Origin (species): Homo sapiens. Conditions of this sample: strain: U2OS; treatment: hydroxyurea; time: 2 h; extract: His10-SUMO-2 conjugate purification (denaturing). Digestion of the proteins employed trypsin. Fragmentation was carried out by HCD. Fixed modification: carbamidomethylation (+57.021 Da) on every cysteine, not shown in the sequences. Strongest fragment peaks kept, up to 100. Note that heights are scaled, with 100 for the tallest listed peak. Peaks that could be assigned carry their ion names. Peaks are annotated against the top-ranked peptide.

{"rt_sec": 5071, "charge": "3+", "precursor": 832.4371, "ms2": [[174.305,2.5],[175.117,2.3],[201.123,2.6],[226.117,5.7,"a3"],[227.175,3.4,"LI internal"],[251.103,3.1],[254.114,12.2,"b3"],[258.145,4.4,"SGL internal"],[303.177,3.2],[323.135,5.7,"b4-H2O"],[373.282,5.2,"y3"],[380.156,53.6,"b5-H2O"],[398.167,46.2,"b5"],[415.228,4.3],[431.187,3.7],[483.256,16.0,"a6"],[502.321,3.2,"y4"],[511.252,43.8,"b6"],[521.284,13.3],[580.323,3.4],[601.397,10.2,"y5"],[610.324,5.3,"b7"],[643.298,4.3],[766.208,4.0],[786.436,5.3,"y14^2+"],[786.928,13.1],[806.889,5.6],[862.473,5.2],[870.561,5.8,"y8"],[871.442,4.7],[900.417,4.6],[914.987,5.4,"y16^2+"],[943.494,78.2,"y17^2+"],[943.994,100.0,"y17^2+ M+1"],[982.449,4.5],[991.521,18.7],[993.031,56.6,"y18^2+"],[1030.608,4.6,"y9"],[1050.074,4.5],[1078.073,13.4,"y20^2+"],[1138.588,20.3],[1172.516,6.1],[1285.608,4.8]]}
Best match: [Gln->pyro-Glu]-QAASGLVGQENAREACGVIVELIK
Match confidence: high
PTMs: cyclisation to pyroglutamate on the N-terminus
Calculated mass: 2494.2850 Da
Mass error: +1.8 ppm
Intensity explained: 78%
Species: Homo sapiens
Observed mass: 2494.289 Da
Order not fixed by the main ion series: Q1-A3, Q9-E10, N11-A15, G17-I19, L22-K24